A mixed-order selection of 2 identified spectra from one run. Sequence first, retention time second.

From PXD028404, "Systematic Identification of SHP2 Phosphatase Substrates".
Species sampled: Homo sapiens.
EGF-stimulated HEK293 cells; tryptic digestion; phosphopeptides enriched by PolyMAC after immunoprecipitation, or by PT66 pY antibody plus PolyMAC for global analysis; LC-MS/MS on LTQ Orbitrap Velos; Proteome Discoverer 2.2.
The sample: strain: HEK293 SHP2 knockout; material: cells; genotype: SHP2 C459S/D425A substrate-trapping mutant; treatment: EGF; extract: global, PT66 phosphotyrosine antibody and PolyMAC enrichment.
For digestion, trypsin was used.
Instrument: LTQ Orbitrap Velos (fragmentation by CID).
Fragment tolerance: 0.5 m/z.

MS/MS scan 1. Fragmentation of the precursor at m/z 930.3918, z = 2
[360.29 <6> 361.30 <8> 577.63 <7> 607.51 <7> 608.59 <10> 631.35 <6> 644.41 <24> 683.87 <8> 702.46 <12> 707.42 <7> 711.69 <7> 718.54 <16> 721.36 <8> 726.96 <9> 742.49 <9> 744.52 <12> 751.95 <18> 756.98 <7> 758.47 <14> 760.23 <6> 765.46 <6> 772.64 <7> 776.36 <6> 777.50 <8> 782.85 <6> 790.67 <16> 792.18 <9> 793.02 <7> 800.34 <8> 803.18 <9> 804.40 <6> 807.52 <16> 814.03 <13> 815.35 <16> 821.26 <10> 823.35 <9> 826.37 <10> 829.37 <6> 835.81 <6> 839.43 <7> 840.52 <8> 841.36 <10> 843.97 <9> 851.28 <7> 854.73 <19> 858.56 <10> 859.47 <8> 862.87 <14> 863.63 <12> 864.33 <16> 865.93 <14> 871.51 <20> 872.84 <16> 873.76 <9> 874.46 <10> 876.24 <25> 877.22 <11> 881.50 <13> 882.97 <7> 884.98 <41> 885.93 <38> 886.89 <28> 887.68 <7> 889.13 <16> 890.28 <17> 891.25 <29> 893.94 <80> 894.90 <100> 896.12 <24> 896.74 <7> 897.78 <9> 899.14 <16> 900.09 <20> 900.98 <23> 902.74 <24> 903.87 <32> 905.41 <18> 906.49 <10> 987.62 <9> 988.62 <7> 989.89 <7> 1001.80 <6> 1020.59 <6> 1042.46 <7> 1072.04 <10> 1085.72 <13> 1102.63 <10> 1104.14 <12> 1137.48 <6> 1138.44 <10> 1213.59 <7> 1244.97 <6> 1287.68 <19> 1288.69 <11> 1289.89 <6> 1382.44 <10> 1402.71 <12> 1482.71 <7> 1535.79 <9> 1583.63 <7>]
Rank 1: DNEVDGQDY(ph)HFVVSR, probability 0.90
Annotated peaks:
* 361.30 = y(3)
* 607.51 = y(5)
* 744.52 = y(6)
* 987.62 = y(7)
* 1102.63 = y(8)
* 1287.68 = y(10)
* 644.41 = y(10)(2+)
* 1402.71 = y(11)
* 872.84 = y(14)(2+)
* 758.47 = b(7)
* 1213.59 = y(9)-17
* 1382.44 = b(11)-18
* 1482.71 = b(12)-17
* 988.62 = y(7) iso1
* 1288.69 = y(10) iso1
RT (min): 37.2

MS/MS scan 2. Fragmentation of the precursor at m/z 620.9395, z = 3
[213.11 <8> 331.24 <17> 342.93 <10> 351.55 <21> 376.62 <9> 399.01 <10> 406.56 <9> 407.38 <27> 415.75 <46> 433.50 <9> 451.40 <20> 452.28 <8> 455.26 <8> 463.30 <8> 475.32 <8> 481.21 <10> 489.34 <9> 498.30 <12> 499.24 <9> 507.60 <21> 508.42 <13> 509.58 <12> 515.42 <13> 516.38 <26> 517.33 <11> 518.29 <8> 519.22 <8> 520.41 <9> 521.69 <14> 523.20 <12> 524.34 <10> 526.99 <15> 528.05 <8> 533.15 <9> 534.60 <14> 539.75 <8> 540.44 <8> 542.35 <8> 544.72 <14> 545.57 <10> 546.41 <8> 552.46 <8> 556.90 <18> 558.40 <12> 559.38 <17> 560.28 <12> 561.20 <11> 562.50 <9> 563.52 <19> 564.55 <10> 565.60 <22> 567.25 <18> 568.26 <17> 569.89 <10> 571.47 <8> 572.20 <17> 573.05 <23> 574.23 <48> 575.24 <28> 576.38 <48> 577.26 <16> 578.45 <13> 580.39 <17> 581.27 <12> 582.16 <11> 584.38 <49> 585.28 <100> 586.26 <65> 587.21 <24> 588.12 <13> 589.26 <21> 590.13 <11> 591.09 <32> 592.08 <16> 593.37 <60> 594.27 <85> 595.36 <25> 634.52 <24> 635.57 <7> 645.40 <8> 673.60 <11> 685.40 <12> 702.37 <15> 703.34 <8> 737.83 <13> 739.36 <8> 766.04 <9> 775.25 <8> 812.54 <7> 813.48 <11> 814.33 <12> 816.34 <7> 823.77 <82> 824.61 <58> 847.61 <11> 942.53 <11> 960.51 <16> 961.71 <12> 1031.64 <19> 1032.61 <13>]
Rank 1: VDATEESDLAQQY(ph)GVR, probability 0.99
Annotated peaks:
* 331.24 = y(3)
* 574.23 = y(4)
* 702.37 = y(5)
* 565.60 = y(9)(2+)
* 673.60 = y(11)(2+)
* 737.83 = y(12)(2+)
* 823.77 = y(14)(2+)
* 645.40 = b(6)
* 960.51 = b(9)
* 1031.64 = b(10)
* 580.39 = b(11)(2+)
* 766.04 = b(13)(2+)
* 812.54 = y(6)-18
* 498.30 = b(5)-18
* 571.47 = b(11)-18(2+)
* 516.38 = b(5) or b(10)(2+)
* 703.34 = y(5) iso1
* 1032.61 = b(10) iso1
RT (min): 35.8